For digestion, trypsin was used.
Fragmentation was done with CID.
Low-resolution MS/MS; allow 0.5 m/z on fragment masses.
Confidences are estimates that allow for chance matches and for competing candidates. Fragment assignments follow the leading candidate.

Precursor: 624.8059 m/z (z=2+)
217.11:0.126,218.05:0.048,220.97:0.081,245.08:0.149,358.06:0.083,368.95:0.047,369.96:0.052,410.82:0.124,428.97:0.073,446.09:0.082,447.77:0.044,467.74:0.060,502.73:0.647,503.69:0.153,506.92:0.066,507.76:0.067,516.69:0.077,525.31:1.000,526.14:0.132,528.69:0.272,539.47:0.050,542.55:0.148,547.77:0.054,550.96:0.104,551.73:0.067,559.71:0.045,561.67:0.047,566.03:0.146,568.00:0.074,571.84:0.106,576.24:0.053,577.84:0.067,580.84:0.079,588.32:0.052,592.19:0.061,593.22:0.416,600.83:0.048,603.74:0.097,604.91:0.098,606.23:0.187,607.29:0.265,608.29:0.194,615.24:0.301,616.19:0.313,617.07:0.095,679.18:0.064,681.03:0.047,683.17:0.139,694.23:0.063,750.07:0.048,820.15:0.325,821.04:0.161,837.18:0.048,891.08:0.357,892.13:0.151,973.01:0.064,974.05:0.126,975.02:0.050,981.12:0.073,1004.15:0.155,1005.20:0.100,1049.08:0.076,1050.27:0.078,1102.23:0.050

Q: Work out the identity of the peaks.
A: y5 at 568.00; y6 at 683.17; y7 at 820.15; y8 at 891.08; y8(2+) at 446.09; y9 at 1004.15; y9(2+) at 502.73; b2 at 245.08; b3 at 358.06; b4 at 428.97; b5 at 566.03; b6 at 681.03; b10 at 1102.23; y5-NH3 at 550.96; a2 at 217.11; y7(2+) or b4-H2O at 410.82; y7 isotope at 821.04; y8 isotope at 892.13; y9 isotope at 1005.20

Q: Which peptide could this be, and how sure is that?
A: MIIAHDNSGYK
Confidence: high
Lower-ranked matches: n/a

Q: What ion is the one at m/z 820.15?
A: Ion y7 is the peak at m/z 820.15: the last 7 residues (HDNSGYK), charge 1+.

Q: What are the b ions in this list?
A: b2, b3, b4, b5, b6 and b10.

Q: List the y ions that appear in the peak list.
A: y5, y6, y7, y8 and y9.